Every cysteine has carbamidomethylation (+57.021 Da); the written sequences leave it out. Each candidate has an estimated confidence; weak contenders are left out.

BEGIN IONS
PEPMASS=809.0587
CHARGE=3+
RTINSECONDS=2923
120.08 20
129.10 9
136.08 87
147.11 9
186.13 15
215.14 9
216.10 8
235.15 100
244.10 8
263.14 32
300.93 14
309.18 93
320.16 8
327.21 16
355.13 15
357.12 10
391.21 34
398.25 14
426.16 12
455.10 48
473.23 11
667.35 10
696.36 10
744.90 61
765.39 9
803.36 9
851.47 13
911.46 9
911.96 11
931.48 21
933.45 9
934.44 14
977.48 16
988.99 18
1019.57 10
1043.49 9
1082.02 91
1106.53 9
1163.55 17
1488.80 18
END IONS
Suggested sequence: VYGEDGGQMPPKEADALTEYVR
Estimated confidence: highly likely, 90%
Alternatives: nothing close
Modified residues: none | Molecular formula: C105H161N27O37S | Calculated mass: 2424.1267 Da | Precursor mass error: +11.3 ppm | Explained intensity: 53% | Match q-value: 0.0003 | Species: Carnobacterium maltaromaticum | Precursor neutral mass: 2424.154 Da | Stretches of unproven order: G6-M9, P11-D15, A16-L17, T18-R22
What each peak is: 235.15 a2; 1082.02 y20²⁺; 136.08 imm Y; 744.90 y13²⁺; 263.14 b2; 931.48 y17²⁺; 988.99 y18²⁺; 1488.80 y13; 1163.55 y21²⁺; 851.47 y7; 667.35 y5; 696.36 y12²⁺; 215.14 int(LT); 320.16 b3

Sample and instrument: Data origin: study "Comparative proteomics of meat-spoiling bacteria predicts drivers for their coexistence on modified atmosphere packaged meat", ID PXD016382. Conditions of this sample: material: bacterial cells; medium: meat simulation medium; time: exponential growth phase. Protein cleavage by trypsin. Instrument: Q Exactive HF-X, HCD.